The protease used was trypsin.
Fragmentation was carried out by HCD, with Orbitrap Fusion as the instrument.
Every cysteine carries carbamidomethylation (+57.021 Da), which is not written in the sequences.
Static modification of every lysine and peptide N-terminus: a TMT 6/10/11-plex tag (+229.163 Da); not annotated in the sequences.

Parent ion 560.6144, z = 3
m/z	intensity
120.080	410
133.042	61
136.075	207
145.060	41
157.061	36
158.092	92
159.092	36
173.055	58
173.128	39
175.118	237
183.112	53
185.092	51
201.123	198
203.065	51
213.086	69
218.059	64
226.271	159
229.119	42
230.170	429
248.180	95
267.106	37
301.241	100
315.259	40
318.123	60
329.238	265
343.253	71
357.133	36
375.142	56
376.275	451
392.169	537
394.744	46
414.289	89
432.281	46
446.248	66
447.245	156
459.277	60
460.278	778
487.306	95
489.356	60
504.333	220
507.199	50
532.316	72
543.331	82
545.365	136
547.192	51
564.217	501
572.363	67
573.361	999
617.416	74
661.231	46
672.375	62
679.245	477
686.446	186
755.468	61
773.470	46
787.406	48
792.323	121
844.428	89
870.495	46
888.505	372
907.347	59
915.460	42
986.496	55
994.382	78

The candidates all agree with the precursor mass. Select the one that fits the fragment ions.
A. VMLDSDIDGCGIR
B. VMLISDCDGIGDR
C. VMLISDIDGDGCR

The answer is VMLISDIDGDGCR, option C.

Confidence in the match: almost certain, 99%
Ions assigned:
133.042 → Imm-C(cam)
145.060 → DG-CO internal
158.092 → y1-NH3
173.055 → DG internal
173.128 → IS-CO internal
175.118 → y1
183.112 → IS-H2O internal
201.123 → IS internal
203.065 → SD internal
218.059 → GC internal
229.119 → DI internal
230.170 → whole tag
301.241 → a1
318.123 → y2-NH3
329.238 → b1
375.142 → y3-NH3
392.169 → y3
432.281 → a2
460.278 → b2
507.199 → y4
545.365 → a3
547.192 → y5-NH3
564.217 → y5
573.361 → b3
661.231 → y6-H2O
679.245 → y6
686.446 → b4
755.468 → b5-H2O
773.470 → b5
792.323 → y7
870.495 → b6-H2O
888.505 → b6
907.347 → y8
994.382 → y9